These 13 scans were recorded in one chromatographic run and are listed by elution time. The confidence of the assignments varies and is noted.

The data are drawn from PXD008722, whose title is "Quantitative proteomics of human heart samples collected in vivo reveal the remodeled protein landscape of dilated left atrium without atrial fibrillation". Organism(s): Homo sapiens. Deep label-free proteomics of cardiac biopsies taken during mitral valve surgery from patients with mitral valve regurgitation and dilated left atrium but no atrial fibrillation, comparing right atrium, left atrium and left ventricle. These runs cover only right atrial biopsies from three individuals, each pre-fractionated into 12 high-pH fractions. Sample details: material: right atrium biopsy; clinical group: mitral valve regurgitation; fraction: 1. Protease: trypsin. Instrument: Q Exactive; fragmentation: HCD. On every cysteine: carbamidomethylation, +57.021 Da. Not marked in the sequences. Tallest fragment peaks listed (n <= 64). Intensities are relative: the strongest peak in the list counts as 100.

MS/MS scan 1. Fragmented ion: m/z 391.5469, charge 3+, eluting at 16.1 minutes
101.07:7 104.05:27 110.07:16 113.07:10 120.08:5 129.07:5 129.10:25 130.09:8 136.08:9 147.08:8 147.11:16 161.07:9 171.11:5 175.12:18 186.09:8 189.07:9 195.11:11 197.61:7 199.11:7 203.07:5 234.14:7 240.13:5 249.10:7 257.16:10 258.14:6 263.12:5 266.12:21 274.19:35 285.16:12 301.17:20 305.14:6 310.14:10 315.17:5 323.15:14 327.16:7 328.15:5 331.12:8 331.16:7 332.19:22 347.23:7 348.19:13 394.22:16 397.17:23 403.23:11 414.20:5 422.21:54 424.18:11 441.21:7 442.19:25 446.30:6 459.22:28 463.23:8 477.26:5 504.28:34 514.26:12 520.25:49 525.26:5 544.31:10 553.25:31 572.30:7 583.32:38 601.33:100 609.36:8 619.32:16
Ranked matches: {"KSN[Deamidated]QIPTEVR": "90%", "KSNQ[Deamidated]IPTEVR": "5%"}
Theoretical neutral mass: 1171.6197 Da | Mass error: -0.7 ppm | Taxon: Homo sapiens | Residues whose order the peaks leave open: K1-N3
Fragment annotation (best match):
| m/z | ion |
|---|---|
| 101.07 | immonium Q |
| 175.12 | y1 |
| 199.11 | b2-NH3 |
| 257.16 | y2-NH3 |
| 274.19 | y2 |
| 301.17 | y5++ |
| 310.14 | PTE-H2O internal |
| 328.15 | PTE internal |
| 331.12 | SN[Deamidated]Q internal |
| 331.16 | b3 |
| 403.23 | y3 |
| 441.21 | b4-H2O |
| 442.19 | b4-NH3 |
| 459.22 | b4 |
| 504.28 | y4 |
| 514.26 | y9-NH3++ |
| 544.31 | a5 |
| 572.30 | b5 |
| 583.32 | y5-H2O |
| 601.33 | y5 |

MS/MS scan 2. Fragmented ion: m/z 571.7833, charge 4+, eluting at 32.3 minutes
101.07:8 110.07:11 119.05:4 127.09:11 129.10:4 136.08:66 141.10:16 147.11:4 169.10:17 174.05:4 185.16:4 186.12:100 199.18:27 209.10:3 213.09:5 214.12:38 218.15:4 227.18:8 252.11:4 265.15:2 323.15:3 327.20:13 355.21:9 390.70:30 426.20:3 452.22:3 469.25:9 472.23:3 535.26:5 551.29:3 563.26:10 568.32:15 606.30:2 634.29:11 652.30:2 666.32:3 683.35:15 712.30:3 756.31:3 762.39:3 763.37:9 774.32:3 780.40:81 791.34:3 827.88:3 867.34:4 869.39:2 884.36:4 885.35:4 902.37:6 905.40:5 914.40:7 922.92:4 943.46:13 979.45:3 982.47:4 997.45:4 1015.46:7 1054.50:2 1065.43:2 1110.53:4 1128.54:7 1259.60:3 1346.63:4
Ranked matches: {"NVIIW[Trp->Kynurenin]GNHSSTQYPDVNHAK": "90%"}
Theoretical neutral mass: 2283.1032 Da | Mass error: +0.4 ppm | Taxon: Homo sapiens | Residues whose order the peaks leave open: N1-V2, G6-H8, S10-Q12
Fragment annotation:
| m/z | ion |
|---|---|
| 101.07 | immonium Q |
| 110.07 | immonium H |
| 129.10 | y1-H2O |
| 136.08 | immonium Y |
| 147.11 | y1 |
| 186.12 | a2 |
| 199.18 | II-CO internal |
| 209.10 | HA internal |
| 213.09 | PD internal |
| 214.12 | b2 |
| 218.15 | y2 |
| 227.18 | II internal |
| 252.11 | NH internal |
| 323.15 | NHA internal |
| 327.20 | b3 |
| 355.21 | y3 |
| 390.70 | y7++ |
| 426.20 | PDVN internal |
| 452.22 | y4-NH3 |
| 469.25 | y4 |
| 472.23 | y8++ |
| 551.29 | y5-NH3 |
| 563.26 | PDVNH internal |
| 568.32 | y5 |
| 634.29 | PDVNHA internal |
| 666.32 | y6-NH3 |
| 683.35 | y6 |
| 762.39 | y7-H2O |
| 763.37 | y7-NH3 |
| 780.40 | y7 |
| 827.88 | y15++ |
| 914.40 | y16-NH3++ |
| 922.92 | y16++ |
| 943.46 | y8 |
| 979.45 | y17++ |
| 1054.50 | y9-NH3 |
| 1259.60 | y11 |
| 1346.63 | y12 |

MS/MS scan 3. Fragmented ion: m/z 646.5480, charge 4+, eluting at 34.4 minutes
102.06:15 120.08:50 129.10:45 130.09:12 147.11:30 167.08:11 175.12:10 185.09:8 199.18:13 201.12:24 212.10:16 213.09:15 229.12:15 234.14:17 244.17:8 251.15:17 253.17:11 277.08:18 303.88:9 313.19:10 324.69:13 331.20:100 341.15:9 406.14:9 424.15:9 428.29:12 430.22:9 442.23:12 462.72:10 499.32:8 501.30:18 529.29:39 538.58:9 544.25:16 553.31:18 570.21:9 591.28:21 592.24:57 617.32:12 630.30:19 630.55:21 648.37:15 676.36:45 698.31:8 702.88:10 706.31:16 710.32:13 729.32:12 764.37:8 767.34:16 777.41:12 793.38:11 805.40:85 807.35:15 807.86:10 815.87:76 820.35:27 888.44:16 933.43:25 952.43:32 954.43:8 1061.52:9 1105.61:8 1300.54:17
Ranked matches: {"LRCVFEM[Oxidation]PNENDKLNDMEPSK as its M+1 isotope": "99%"}
Theoretical neutral mass: 2581.1611 Da | Taxon: Homo sapiens | Residues whose order the peaks leave open: L1-C3, E10-D12, M17-E18
Fragment annotation:
| m/z | ion |
|---|---|
| 102.06 | immonium E |
| 120.08 | immonium F |
| 129.10 | y1-H2O |
| 130.09 | y1-NH3 |
| 147.11 | y1 |
| 167.08 | PS-H2O internal |
| 185.09 | PS internal |
| 212.10 | PN internal |
| 234.14 | y2 |
| 253.17 | b2-NH3 |
| 277.08 | EM[Oxidation] internal |
| 313.19 | y3-H2O |
| 331.20 | y3 |
| 341.15 | PNE internal |
| 406.14 | FEM[Oxidation]-H2O internal |
| 424.15 | FEM[Oxidation] internal |
| 430.22 | b3 |
| 442.23 | y4-H2O |
| 501.30 | a4 |
| 529.29 | b4 |
| 544.25 | y14+++ |
| 570.21 | PNEND internal |
| 591.28 | y5 |
| 630.30 | precursor-CH4SO++++ |
| 630.55 | precursor-CH4SO++++ M+1 |
| 648.37 | a5 |
| 676.36 | b5 |
| 698.31 | PNENDK internal |
| 706.31 | y6 |
| 710.32 | y12++ |
| 767.34 | y13++ |
| 777.41 | a6 |
| 805.40 | b6 |
| 815.87 | y14++ |
| 820.35 | y7 |
| 888.44 | b7-CH4SO |
| 933.43 | y8 |
| 952.43 | b7 |
| 1061.52 | y9 |

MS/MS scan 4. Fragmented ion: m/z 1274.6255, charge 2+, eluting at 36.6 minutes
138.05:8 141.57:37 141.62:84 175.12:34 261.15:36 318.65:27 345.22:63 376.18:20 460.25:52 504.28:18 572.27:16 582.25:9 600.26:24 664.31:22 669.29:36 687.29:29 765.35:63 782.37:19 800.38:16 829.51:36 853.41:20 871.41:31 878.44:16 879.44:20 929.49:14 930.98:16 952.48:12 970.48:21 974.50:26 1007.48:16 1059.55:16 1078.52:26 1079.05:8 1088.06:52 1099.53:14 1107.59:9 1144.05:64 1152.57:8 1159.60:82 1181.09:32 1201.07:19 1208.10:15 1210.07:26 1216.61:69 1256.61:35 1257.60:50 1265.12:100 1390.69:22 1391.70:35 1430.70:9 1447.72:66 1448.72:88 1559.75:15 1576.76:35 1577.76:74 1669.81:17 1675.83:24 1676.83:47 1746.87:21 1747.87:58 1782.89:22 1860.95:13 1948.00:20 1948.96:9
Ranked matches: {"DAGEGGLSLAVEGPSKAEITCKDNK as its M+2 isotope": "99%"}
Theoretical neutral mass: 2545.2330 Da | Taxon: Homo sapiens | Residues whose order the peaks leave open: D1-L7, P14-K16, N24-K25
Fragment annotation:
| m/z | ion |
|---|---|
| 261.15 | y2 |
| 376.18 | y3 |
| 504.28 | y4 |
| 572.27 | a7 |
| 582.25 | b7-H2O |
| 600.26 | b7 |
| 664.31 | y5 |
| 669.29 | b8-H2O |
| 687.29 | b8 |
| 765.35 | y6 |
| 782.37 | b9-H2O |
| 800.38 | b9 |
| 853.41 | b10-H2O |
| 871.41 | b10 |
| 878.44 | y7 |
| 879.44 | y7 M+1 |
| 970.48 | b11 |
| 1007.48 | y8 |
| 1078.52 | y9 |
| 1079.05 | y21-NH3++ |
| 1099.53 | b12 |
| 1265.12 | precursor-NH3++ |
| 1390.69 | y12 |
| 1391.70 | y12 M+1 |
| 1430.70 | y13-NH3 |
| 1447.72 | y13 |
| 1448.72 | y13 M+1 |
| 1559.75 | y14-NH3 |
| 1576.76 | y14 |
| 1577.76 | y14 M+1 |
| 1675.83 | y15 |
| 1676.83 | y15 M+1 |
| 1746.87 | y16 |
| 1747.87 | y16 M+1 |

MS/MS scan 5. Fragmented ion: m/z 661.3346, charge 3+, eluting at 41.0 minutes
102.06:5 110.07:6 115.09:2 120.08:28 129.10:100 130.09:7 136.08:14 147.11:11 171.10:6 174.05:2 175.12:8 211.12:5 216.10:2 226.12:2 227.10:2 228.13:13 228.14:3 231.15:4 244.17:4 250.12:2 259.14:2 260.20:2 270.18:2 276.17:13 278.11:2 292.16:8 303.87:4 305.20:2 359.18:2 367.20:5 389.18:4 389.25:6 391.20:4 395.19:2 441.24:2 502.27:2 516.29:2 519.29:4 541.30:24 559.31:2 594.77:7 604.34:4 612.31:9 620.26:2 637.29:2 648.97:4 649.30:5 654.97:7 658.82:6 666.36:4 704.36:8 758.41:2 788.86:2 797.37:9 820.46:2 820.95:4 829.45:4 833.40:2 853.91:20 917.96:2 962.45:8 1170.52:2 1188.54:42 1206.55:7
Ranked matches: no reliable match

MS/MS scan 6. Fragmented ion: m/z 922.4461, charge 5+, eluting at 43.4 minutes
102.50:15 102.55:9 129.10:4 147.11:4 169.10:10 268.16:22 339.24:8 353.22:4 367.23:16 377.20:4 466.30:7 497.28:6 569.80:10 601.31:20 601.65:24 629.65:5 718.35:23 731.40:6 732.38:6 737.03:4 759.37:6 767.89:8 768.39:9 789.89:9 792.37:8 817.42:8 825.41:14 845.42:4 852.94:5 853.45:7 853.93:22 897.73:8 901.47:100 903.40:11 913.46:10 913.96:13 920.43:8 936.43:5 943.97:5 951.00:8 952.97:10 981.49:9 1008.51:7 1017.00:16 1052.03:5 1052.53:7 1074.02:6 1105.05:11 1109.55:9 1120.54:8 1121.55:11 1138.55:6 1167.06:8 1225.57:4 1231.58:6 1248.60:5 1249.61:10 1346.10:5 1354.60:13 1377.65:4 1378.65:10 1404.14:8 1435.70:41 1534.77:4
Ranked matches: {"DTLMISRTPEVTCVVVDVSQEDPEVQFNWYVDGVEVHNAK as its M+3 isotope": "55%"}
Fragment annotation:
| m/z | ion |
|---|---|
| 129.10 | y1-H2O |
| 147.11 | y1 |
| 792.37 | y20+++ |
| 817.42 | b7 |
| 853.45 | y8 |
| 901.47 | b16++ |
| 943.97 | y16-H2O++ |
| 952.97 | y16++ |
| 1008.51 | b18++ |
| 1052.03 | b19++ |
| 1052.53 | b19++ M+1 |
| 1121.55 | y29+++ |

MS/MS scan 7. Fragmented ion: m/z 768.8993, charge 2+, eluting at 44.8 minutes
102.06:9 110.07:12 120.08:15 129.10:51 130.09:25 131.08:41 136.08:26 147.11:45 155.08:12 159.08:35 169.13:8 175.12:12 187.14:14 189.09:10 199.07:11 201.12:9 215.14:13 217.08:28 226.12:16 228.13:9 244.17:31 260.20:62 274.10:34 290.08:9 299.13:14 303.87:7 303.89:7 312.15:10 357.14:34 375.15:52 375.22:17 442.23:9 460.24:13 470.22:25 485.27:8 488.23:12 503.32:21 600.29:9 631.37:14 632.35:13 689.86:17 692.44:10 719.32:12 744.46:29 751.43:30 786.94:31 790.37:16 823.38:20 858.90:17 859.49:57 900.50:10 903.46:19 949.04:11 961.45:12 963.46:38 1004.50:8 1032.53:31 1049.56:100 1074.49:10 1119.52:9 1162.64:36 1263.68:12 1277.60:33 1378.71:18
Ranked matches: {"SADTLW[Trp->Kynurenin]DIQKDLK": "90%"}
Theoretical neutral mass: 1535.7831 Da | Mass error: +0.6 ppm | Taxon: Homo sapiens | Residues whose order the peaks leave open: S1-A2
Fragment annotation:
| m/z | ion |
|---|---|
| 129.10 | y1-H2O |
| 130.09 | y1-NH3 |
| 131.08 | a2 |
| 147.11 | y1 |
| 159.08 | b2 |
| 187.14 | TL-CO internal |
| 189.09 | DT-CO internal |
| 199.07 | DT-H2O internal |
| 215.14 | TL internal |
| 217.08 | DT internal |
| 260.20 | y2 |
| 274.10 | b3 |
| 357.14 | b4-H2O |
| 375.15 | b4 |
| 375.22 | y3 |
| 460.24 | a5 |
| 470.22 | b5-H2O |
| 485.27 | DIQK internal |
| 488.23 | b5 |
| 503.32 | y4 |
| 631.37 | y5 |
| 632.35 | y10++ |
| 689.86 | y11++ |
| 744.46 | y6 |
| 859.49 | y7 |
| 1032.53 | y8-NH3 |
| 1049.56 | y8 |
| 1162.64 | y9 |
| 1263.68 | y10 |
| 1277.60 | b11 |
| 1378.71 | y11 |

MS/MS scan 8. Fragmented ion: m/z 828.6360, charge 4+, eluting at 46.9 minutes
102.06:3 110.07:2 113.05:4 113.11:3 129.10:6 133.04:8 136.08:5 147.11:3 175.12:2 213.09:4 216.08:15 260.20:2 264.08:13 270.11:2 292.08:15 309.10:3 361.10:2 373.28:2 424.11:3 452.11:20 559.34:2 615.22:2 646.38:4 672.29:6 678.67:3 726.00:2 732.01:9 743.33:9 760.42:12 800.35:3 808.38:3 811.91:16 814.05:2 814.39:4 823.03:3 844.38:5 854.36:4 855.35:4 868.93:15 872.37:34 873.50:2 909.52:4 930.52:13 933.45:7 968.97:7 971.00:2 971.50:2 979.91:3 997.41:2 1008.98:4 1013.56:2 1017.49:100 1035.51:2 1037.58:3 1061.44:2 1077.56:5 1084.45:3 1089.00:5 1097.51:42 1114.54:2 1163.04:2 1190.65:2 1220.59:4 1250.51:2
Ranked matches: {"Q[Deamidated]REEQAEPDGTEDADKSAYLM[Oxidation]GLNSADLLK": "55%", "QREEQ[Deamidated]AEPDGTEDADKSAYLM[Oxidation]GLNSADLLK": "40%"}
Taxon: Homo sapiens
Fragment annotation (best match):
| m/z | ion |
|---|---|
| 102.06 | a1 |
| 129.10 | y1-H2O |
| 136.08 | immonium Y |
| 147.11 | y1 |
| 260.20 | y2 |
| 270.11 | PDG internal |
| 373.28 | y3 |
| 559.34 | y5 |
| 615.22 | PDGTED internal |
| 646.38 | y6 |
| 672.29 | b5 |
| 743.33 | b6 |
| 760.42 | y7 |
| 814.05 | y23+++ |
| 814.39 | y23+++ M+1 |
| 844.38 | a7 |
| 854.36 | b7-H2O |
| 855.35 | b7-NH3 |
| 872.37 | b7 |
| 873.50 | y8 |
| 930.52 | y9 |
| 979.91 | b18++ |
| 1013.56 | y10-CH4SO |
| 1035.51 | y19++ |
| 1061.44 | b19++ |
| 1077.56 | y10 |
| 1084.45 | b9 |
| 1114.54 | y21++ |
| 1190.65 | y11 |
| 1220.59 | y23++ |

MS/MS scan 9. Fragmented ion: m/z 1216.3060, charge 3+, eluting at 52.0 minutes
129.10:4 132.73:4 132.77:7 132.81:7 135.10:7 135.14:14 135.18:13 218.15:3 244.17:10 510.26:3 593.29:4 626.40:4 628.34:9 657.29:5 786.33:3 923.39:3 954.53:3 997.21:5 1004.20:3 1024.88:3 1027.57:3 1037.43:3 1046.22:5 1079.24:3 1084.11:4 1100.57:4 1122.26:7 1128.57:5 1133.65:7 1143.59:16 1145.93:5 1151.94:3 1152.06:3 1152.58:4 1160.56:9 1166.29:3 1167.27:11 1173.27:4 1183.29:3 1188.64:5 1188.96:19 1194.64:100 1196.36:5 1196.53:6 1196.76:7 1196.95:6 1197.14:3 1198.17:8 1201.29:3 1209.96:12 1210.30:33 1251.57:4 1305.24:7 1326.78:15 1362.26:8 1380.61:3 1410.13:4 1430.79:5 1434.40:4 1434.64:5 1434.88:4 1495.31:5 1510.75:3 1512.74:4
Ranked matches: {"VKLERPVIYIDQTRENVLVETLNHEM[Oxidation]YEAK as its M+1 isotope": "90%"}
Theoretical neutral mass: 3644.8872 Da | Taxon: Homo sapiens | Residues whose order the peaks leave open: V1-R5, P6-D11, Q12-V17, T21-L22, Y27-E28, A29-K30
Fragment annotation:
| m/z | ion |
|---|---|
| 129.10 | y1-H2O |
| 218.15 | y2 |
| 510.26 | y4 |
| 593.29 | y5-CH4SO |
| 626.40 | b5 |
| 657.29 | y5 |
| 786.33 | y6 |
| 923.39 | y7 |
| 1027.57 | b17++ |
| 1037.43 | y8 |
| 1084.11 | b18++ |
| 1133.65 | b19++ |
| 1152.06 | y19-NH3++ |
| 1160.56 | y19++ |
| 1194.64 | precursor-CH4SO+++ |
| 1198.17 | b20++ |
| 1209.96 | precursor-H2O+++ |
| 1210.30 | precursor-NH3+++ |
| 1251.57 | y10 |
| 1305.24 | b22++ |
| 1326.78 | b11 |
| 1362.26 | b23++ |
| 1380.61 | y11 |
| 1430.79 | b24++ |
| 1495.31 | b25++ |
| 1510.75 | y25++ |

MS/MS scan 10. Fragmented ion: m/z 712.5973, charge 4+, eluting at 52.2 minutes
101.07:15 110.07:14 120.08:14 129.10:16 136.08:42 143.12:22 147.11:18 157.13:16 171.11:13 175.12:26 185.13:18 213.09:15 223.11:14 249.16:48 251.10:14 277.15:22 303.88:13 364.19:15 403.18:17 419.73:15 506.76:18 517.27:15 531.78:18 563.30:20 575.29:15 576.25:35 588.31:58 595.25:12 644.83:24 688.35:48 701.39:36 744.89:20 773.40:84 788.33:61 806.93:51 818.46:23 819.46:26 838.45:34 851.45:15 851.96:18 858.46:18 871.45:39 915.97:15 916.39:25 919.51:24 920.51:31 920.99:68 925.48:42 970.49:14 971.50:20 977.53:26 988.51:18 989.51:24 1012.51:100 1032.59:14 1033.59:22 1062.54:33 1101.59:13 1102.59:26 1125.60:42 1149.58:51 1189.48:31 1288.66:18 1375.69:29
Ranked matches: {"NW[Trp->Kynurenin]RDPDQTDGLGLSYLSSHIANVER": "85%"}
Theoretical neutral mass: 2846.3583 Da | Mass error: +0.6 ppm | Taxon: Homo sapiens | Residues whose order the peaks leave open: N1-D4, P5-D6, N22-E24
Fragment annotation:
| m/z | ion |
|---|---|
| 101.07 | immonium Q |
| 110.07 | immonium H |
| 136.08 | immonium Y |
| 143.12 | GL-CO internal |
| 157.13 | IA-CO internal |
| 171.11 | GL internal |
| 175.12 | y1 |
| 185.13 | IA internal |
| 213.09 | DP internal |
| 223.11 | SY-CO internal |
| 249.16 | YL-CO internal |
| 251.10 | SY internal |
| 277.15 | YL internal |
| 364.19 | LSY internal |
| 419.73 | y7++ |
| 506.76 | y9++ |
| 517.27 | y4 |
| 563.30 | y10++ |
| 576.25 | b4 |
| 588.31 | y5 |
| 595.25 | b10++ |
| 644.83 | y11++ |
| 688.35 | y12++ |
| 701.39 | y6 |
| 744.89 | y13++ |
| 773.40 | y14++ |
| 788.33 | b6 |
| 838.45 | y7 |
| 858.46 | y16++ |
| 915.97 | y17++ |
| 916.39 | b7 |
| 925.48 | y8 |
| 1012.51 | y9 |
| 1125.60 | y10 |
| 1189.48 | b10 |
| 1288.66 | y11 |
| 1375.69 | y12 |

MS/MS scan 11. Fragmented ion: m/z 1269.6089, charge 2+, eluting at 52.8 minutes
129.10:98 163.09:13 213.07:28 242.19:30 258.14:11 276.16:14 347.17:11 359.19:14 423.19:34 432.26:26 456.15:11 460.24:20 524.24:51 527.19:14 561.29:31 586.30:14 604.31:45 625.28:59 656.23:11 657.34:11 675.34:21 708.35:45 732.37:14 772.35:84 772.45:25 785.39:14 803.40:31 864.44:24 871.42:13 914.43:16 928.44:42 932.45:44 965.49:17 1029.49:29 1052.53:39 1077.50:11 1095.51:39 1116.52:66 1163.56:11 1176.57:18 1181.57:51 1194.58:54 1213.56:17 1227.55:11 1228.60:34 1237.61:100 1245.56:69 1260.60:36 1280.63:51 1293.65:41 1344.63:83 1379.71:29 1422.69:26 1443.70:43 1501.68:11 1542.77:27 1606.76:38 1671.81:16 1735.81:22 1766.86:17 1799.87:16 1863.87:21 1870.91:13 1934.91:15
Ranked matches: {"IKW[Trp->Kynurenin]GDAGAEYVVESTGVFTTM[Oxidation]EK": "90%"}
Theoretical neutral mass: 2537.1996 Da | Mass error: +1.4 ppm | Taxon: Homo sapiens | Residues whose order the peaks leave open: I1-K2, G4-D5, E22-K23
Fragment annotation:
| m/z | ion |
|---|---|
| 129.10 | y1-H2O |
| 242.19 | b2 |
| 258.14 | y2-H2O |
| 276.16 | y2 |
| 359.19 | y3-CH4SO |
| 423.19 | y3 |
| 432.26 | b3 |
| 460.24 | y4-CH4SO |
| 524.24 | y4 |
| 561.29 | y5-CH4SO |
| 586.30 | b5-H2O |
| 604.31 | b5 |
| 625.28 | y5 |
| 657.34 | b6-H2O |
| 675.34 | b6 |
| 708.35 | y6-CH4SO |
| 732.37 | b7 |
| 772.35 | y6 |
| 785.39 | b8-H2O |
| 803.40 | b8 |
| 864.44 | y8-CH4SO |
| 871.42 | y7 |
| 914.43 | b9-H2O |
| 928.44 | y8 |
| 932.45 | b9 |
| 965.49 | y9-CH4SO |
| 1029.49 | y9 |
| 1052.53 | y10-CH4SO |
| 1077.50 | b10-H2O |
| 1095.51 | b10 |
| 1116.52 | y10 |
| 1176.57 | b11-H2O |
| 1181.57 | y11-CH4SO |
| 1194.58 | b11 |
| 1227.55 | y11-H2O |
| 1237.61 | precursor-CH4SO++ |
| 1245.56 | y11 |
| 1260.60 | precursor-H2O++ |
| 1280.63 | y12-CH4SO |
| 1293.65 | b12 |
| 1344.63 | y12 |
| 1379.71 | y13-CH4SO |
| 1422.69 | b13 |
| 1443.70 | y13 |
| 1542.77 | y14-CH4SO |
| 1606.76 | y14 |
| 1671.81 | y15-CH4SO |
| 1735.81 | y15 |
| 1766.86 | b17 |
| 1799.87 | y17-CH4SO |
| 1863.87 | y17 |
| 1870.91 | y18-CH4SO |
| 1934.91 | y18 |

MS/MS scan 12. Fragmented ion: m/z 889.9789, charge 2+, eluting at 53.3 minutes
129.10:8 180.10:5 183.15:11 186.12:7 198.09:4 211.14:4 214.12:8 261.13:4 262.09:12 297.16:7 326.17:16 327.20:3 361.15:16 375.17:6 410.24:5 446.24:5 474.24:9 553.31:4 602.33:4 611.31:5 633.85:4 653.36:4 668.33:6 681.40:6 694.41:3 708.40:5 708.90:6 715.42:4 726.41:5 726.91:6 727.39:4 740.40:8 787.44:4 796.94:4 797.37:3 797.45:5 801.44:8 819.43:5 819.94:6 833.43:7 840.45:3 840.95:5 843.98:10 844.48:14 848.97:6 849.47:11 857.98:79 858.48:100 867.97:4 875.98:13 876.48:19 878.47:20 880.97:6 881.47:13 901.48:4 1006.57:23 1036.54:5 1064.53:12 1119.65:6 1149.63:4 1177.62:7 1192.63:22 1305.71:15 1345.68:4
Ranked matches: {"IM[Oxidation]NVIGEPIDE[Dehydrated]RGPIK": "25%", "IM[Oxidation]NVIGEPID[Dehydrated]ERGPIK": "10%"}
Fragment annotation (best match):
| m/z | ion |
|---|---|
| 129.10 | y1-H2O |
| 261.13 | b2 |
| 375.17 | b3 |
| 410.24 | b4-CH4SO |
| 446.24 | a4 |
| 474.24 | b4 |
| 653.36 | y12++ |
| 681.40 | y6 |
| 801.44 | y15-CH4SO++ |
| 833.43 | y15++ |
| 857.98 | precursor-CH4SO++ |
| 858.48 | precursor-CH4SO++ M+1 |
| 880.97 | precursor-H2O++ |
| 881.47 | precursor-NH3++ |
| 1006.57 | y9 |
| 1192.63 | y11 |
| 1305.71 | y12 |

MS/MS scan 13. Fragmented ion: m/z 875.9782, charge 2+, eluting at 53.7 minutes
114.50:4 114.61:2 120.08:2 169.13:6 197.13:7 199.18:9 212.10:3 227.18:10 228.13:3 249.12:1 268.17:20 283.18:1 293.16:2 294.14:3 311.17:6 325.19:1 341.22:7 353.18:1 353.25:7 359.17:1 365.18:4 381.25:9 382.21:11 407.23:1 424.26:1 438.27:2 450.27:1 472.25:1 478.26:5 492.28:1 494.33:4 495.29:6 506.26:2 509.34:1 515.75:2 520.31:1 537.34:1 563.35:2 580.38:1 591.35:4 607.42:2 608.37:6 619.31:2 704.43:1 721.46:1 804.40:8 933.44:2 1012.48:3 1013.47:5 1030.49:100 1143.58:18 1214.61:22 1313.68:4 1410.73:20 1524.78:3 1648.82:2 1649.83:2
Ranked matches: {"ILNPVAIPEGQFID[Dehydrated]SR": "75%", "ILNPVAIPEGQFIDS[Dehydrated]R": "10%"}
Taxon: Homo sapiens
Fragment annotation (best match):
| m/z | ion |
|---|---|
| 120.08 | immonium F |
| 169.13 | PV-CO internal |
| 197.13 | PV internal |
| 199.18 | a2 |
| 212.10 | NP internal |
| 227.18 | b2 |
| 228.13 | LN internal |
| 268.17 | PVA internal |
| 311.17 | NPV internal |
| 325.19 | LNP internal |
| 341.22 | b3 |
| 359.17 | y3 |
| 381.25 | PVAI internal |
| 382.21 | NPVA internal |
| 424.26 | LNPV internal |
| 438.27 | b4 |
| 472.25 | y4 |
| 509.34 | a5 |
| 515.75 | y9++ |
| 520.31 | b5-NH3 |
| 537.34 | b5 |
| 580.38 | a6 |
| 591.35 | b6-NH3 |
| 608.37 | b6 |
| 619.31 | y5 |
| 704.43 | b7-NH3 |
| 721.46 | b7 |
| 804.40 | y7 |
| 933.44 | y8 |
| 1012.48 | y9-H2O |
| 1013.47 | y9-NH3 |
| 1030.49 | y9 |
| 1143.58 | y10 |
| 1214.61 | y11 |
| 1313.68 | y12 |
| 1410.73 | y13 |
| 1524.78 | y14 |